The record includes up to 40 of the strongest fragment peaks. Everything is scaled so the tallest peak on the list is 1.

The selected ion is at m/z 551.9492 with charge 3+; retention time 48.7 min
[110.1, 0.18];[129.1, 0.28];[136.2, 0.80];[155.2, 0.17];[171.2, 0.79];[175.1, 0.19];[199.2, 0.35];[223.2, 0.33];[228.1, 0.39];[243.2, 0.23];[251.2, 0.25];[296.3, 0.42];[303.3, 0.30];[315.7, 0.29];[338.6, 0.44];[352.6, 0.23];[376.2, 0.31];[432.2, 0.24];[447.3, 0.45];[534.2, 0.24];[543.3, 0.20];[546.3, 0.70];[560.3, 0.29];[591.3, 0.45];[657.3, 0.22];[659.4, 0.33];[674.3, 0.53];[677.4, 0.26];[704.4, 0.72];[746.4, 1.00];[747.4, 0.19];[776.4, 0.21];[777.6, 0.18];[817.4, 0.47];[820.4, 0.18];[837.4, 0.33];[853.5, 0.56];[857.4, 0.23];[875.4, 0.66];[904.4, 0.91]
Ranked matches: {"(+26)-AGIEHGLLYNQEQR": 0.70, "other": 0.30}
Measured neutral mass: 1652.826 Da
Annotation:
| m/z | ion |
|---|---|
| 110.1 | imm. H |
| 136.2 | imm. Y |
| 155.2 | b2+ |
| 175.1 | y1+ |
| 251.2 | b3-NH3+ |
| 296.3 | b6++ |
| 303.3 | y2+ |
| 352.6 | b7++ |
| 432.2 | y3+ |
| 534.2 | b5+ |
| 543.3 | y4-NH3+ |
| 546.3 | prec-H2O+++ |
| 560.3 | y4+ |
| 591.3 | b6+ |
| 657.3 | y5-NH3+ |
| 674.3 | y5+ |
| 704.4 | b7+ |
| 817.4 | b8+ |
| 820.4 | y6-NH3+ |
| 837.4 | y6+ |

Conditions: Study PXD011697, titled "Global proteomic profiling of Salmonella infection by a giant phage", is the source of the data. Species of origin: Salmonella phage SPN3US. The protease used was trypsin. Mass spectrometer used: Orbitrap Fusion Lumos. Fragment tolerance: 0.5 m/z.